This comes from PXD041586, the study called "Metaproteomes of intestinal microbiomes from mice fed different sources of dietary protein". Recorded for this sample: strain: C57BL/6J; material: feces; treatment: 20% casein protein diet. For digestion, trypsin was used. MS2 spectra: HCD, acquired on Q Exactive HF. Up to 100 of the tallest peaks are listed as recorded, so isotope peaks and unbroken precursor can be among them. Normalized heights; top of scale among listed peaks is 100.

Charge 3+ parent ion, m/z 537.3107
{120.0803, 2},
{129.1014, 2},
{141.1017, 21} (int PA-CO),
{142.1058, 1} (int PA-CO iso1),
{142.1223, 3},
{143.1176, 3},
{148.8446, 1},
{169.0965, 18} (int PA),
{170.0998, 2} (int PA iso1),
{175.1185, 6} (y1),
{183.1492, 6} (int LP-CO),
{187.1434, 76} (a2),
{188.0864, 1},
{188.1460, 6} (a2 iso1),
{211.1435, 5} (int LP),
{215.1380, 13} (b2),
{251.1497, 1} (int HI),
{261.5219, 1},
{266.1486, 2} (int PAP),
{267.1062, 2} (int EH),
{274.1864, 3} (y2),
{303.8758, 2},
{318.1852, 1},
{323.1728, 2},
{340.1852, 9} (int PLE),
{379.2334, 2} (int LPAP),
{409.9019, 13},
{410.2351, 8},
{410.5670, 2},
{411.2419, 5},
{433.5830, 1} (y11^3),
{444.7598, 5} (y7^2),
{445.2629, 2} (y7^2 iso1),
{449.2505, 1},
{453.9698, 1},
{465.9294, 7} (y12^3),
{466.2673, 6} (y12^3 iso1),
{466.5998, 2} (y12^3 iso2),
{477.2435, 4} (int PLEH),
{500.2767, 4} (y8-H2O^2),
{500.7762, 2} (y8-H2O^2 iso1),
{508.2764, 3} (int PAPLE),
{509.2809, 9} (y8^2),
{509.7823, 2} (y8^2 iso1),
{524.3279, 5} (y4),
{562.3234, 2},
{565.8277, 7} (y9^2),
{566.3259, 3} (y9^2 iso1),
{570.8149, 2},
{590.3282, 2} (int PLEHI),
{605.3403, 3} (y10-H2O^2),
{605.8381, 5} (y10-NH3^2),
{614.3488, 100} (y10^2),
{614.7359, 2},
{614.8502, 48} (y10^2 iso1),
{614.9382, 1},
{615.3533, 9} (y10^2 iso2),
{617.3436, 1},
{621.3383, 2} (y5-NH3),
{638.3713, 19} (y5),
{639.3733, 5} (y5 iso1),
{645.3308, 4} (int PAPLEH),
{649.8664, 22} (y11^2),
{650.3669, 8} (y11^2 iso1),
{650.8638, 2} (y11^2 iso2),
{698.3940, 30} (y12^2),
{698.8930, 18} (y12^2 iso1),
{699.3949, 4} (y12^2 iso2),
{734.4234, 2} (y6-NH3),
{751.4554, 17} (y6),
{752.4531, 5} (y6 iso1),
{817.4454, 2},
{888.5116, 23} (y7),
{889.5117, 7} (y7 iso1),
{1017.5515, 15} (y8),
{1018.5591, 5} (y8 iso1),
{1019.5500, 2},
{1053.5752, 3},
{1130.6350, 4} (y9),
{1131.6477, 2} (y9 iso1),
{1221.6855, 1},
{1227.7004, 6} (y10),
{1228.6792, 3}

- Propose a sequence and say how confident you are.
  TLPAPLEHINLHVR
Posterior probability: 99%
Alternative assignments: none